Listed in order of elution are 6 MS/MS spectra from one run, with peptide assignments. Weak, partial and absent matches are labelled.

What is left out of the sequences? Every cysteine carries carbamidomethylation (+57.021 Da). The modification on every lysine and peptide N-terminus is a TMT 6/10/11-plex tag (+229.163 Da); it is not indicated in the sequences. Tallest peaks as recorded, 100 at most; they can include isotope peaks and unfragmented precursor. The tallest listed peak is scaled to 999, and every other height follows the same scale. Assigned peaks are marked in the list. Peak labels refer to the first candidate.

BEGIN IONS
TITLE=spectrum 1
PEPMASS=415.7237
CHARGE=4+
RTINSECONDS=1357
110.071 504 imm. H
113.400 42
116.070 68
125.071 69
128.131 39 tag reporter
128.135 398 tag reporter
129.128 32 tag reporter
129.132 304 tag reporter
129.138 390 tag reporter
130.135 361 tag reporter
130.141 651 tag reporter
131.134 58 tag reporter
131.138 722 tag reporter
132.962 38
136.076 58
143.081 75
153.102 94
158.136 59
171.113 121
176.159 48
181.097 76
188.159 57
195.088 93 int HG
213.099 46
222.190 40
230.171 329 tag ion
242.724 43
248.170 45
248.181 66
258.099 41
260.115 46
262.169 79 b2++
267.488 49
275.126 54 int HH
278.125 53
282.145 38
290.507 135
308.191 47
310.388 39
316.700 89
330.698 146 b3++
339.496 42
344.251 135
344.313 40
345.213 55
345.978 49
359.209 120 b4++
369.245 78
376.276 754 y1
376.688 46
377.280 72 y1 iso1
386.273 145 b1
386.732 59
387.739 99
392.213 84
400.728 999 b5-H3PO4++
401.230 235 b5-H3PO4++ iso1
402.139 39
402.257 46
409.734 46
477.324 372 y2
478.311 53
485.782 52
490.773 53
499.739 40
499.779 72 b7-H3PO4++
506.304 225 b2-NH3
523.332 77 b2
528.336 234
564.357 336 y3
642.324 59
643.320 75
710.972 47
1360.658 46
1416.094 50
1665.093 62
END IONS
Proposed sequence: RHHGT(ph)PTSTK
Reliability: very likely
Also possible: none
Chemical formula: C62[13C]8H117N20[15N]2O22P
Bonds covered: 7 of 9
Measured neutral mass: 1658.866 Da

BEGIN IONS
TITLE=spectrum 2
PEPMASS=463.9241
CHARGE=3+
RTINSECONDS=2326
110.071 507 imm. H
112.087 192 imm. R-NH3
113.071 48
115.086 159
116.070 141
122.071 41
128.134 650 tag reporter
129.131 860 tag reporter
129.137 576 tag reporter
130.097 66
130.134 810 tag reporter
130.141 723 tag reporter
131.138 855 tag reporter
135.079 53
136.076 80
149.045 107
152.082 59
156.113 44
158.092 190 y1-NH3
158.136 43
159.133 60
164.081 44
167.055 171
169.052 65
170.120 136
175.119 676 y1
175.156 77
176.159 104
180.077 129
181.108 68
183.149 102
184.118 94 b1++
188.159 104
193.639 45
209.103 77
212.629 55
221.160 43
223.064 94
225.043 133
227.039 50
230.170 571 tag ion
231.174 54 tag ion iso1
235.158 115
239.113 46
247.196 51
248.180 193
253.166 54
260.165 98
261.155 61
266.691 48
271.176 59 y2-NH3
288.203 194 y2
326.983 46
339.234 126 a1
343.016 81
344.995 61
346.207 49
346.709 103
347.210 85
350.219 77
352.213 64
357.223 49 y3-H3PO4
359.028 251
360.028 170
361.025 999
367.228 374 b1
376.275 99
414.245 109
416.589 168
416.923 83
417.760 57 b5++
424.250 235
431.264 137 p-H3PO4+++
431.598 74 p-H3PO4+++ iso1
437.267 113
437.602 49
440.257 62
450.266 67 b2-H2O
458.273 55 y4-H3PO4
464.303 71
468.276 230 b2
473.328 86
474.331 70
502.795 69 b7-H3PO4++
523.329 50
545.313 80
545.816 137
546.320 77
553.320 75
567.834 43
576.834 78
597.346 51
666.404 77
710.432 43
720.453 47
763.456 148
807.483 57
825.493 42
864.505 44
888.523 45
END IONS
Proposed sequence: HTPLRTS(ph)LR
Reliability: very likely
Also possible: HTPLRT(ph)SLR (long shot)
These differ only in where the modification sits.
Chemical formula: C54[13C]4H102N18[15N]O18P
Bonds covered: 5 of 8
Measured neutral mass: 1388.750 Da

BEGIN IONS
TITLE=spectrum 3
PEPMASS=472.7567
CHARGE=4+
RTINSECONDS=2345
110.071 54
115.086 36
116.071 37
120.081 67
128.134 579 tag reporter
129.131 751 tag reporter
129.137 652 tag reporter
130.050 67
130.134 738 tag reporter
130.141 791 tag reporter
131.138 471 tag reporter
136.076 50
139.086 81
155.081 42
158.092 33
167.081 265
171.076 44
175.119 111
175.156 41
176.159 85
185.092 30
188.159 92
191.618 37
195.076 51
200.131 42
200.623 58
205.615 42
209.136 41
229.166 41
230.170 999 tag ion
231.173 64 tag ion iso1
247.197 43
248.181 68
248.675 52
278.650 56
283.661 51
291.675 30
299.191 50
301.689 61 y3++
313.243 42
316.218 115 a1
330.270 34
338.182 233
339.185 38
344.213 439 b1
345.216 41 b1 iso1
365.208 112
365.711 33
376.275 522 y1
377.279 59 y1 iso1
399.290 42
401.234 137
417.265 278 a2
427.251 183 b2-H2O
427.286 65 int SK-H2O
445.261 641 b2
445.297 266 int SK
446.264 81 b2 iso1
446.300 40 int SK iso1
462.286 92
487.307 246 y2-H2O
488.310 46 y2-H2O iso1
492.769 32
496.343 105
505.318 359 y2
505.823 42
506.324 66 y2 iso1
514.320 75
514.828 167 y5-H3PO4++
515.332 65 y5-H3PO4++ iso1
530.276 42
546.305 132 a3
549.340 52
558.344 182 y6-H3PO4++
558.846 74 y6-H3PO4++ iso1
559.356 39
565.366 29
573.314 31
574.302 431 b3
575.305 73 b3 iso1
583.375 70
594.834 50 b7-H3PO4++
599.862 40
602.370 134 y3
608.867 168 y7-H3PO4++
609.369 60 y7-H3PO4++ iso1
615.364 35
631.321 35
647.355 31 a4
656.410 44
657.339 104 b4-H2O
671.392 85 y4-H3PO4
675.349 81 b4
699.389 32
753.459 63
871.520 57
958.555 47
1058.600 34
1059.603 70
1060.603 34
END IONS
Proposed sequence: NTETSKS(ph)PEK
Reliability: near certain
Also possible: none
Chemical formula: C69[13C]12H138N16[15N]3O29P
Bonds covered: 7 of 9
Measured neutral mass: 1886.998 Da

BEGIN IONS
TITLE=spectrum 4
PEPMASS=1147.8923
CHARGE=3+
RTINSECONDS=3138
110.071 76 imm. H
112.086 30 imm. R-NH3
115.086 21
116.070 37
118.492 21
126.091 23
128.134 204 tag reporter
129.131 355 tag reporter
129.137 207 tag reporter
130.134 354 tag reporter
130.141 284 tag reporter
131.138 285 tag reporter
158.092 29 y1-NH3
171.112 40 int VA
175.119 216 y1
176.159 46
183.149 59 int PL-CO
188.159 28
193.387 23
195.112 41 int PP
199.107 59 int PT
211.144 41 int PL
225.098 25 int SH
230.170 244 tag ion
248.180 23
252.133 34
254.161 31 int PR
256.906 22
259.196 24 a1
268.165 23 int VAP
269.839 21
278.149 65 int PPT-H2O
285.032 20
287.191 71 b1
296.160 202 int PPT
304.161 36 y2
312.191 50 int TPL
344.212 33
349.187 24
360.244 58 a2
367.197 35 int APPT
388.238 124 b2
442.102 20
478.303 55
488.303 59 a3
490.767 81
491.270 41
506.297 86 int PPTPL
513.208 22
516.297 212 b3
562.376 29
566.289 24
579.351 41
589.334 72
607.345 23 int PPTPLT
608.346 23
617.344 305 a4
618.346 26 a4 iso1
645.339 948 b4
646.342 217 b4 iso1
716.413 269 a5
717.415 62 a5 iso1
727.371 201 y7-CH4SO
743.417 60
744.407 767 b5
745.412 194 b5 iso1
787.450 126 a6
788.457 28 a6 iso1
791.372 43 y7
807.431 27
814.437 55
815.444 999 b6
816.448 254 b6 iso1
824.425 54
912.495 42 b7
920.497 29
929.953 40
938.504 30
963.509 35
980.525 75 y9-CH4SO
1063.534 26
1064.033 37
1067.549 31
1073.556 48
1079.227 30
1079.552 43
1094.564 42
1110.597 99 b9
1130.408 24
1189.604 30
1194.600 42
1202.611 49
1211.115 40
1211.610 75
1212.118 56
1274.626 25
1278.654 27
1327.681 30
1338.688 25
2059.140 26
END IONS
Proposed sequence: GTQEVAPPTPLTPTSHTANTS(ph)PRPVSGM(ox)ER
Reliability: long shot
Also possible: GTQEVAPPTPLT(ph)PTSHTANTSPRPVSGM(ox)ER (long shot); GTQEVAPPTPLTPTSHTANT(ph)SPRPVSGM(ox)ER (long shot); GTQEVAPPTPLTPTS(ph)HTANTSPRPVSGM(ox)ER (long shot)
These differ only in where the modification sits.
Measured neutral mass: 3440.655 Da

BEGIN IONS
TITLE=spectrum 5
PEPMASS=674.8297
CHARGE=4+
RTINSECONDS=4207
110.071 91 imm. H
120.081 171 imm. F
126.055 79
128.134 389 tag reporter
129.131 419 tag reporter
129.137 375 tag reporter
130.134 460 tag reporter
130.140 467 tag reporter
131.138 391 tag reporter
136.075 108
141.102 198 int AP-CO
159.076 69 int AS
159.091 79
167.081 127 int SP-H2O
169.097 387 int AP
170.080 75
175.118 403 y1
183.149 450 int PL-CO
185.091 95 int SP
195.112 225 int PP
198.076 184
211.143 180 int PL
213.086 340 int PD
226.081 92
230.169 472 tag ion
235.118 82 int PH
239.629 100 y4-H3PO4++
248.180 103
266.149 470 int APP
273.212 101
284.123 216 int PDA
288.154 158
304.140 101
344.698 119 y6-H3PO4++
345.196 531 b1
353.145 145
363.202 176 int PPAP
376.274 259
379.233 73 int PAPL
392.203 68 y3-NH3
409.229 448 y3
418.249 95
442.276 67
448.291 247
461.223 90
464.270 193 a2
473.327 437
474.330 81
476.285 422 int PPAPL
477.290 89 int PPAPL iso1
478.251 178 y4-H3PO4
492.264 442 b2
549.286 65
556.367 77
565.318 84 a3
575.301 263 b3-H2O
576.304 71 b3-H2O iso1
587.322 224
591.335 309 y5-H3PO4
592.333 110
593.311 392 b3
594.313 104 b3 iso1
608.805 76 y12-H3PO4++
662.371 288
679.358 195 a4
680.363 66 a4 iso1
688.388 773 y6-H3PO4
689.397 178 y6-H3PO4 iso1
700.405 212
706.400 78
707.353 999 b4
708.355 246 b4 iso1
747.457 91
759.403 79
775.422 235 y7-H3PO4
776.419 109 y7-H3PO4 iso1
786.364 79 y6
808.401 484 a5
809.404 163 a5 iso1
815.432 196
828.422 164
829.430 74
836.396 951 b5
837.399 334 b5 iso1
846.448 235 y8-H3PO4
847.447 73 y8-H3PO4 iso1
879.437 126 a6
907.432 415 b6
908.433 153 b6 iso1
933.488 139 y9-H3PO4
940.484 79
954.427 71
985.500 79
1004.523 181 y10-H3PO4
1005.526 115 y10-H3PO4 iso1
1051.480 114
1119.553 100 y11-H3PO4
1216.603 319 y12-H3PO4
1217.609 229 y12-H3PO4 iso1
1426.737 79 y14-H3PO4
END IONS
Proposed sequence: DFTNEAPPAPLPDASASPLS(ph)PHR
Reliability: near certain
Also possible: none
Chemical formula: C113[13C]4H180N30[15N]O40P
Bonds covered: 9 of 22
Measured neutral mass: 2695.290 Da

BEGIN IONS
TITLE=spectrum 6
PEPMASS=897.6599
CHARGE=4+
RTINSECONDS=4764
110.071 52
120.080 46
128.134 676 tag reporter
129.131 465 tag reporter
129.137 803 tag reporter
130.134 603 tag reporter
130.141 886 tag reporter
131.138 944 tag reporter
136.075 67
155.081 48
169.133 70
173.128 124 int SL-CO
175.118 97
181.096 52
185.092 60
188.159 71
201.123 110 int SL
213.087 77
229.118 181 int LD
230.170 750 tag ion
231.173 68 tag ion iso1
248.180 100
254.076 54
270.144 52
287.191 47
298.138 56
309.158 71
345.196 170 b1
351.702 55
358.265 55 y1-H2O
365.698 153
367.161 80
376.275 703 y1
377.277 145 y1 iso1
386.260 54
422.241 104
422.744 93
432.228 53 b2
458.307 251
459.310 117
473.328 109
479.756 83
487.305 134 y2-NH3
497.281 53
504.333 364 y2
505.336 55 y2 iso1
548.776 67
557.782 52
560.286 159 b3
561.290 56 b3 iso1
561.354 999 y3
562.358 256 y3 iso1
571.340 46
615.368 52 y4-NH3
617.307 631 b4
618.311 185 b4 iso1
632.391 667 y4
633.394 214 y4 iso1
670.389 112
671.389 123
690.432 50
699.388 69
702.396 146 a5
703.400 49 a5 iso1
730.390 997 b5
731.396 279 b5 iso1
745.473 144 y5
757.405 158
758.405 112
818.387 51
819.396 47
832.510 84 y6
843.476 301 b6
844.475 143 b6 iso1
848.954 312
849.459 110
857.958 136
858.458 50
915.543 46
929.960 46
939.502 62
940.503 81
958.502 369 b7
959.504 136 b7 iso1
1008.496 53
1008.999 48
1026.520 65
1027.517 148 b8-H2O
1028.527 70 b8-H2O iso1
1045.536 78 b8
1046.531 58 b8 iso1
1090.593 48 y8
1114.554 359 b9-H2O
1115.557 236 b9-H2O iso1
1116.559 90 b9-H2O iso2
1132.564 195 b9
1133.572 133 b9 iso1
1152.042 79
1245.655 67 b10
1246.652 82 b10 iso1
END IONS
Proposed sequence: DSQGLLDSSLMAS(ph)GTAS(ph)RSEDEESLAGQK
Reliability: long shot
Also possible: DSQGLLDSSLMASGTAS(ph)RS(ph)EDEESLAGQK (long shot); DSQGLLDSSLMAS(ph)GTASRS(ph)EDEESLAGQK (long shot); DSQGLLDSSLMAS(ph)GT(ph)ASRSEDEESLAGQK (long shot)
These differ only in where the modification sits.
Measured neutral mass: 3586.610 Da

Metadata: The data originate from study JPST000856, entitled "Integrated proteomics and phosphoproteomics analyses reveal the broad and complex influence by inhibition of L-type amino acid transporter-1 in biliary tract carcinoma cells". Material from Homo sapiens was analysed. The sample: strain: KKU-100; material: biliary tract cancer cells; extract: IMAC phosphopeptide enrichment. The sample was digested using trypsin. Instrument for these spectra: Q Exactive.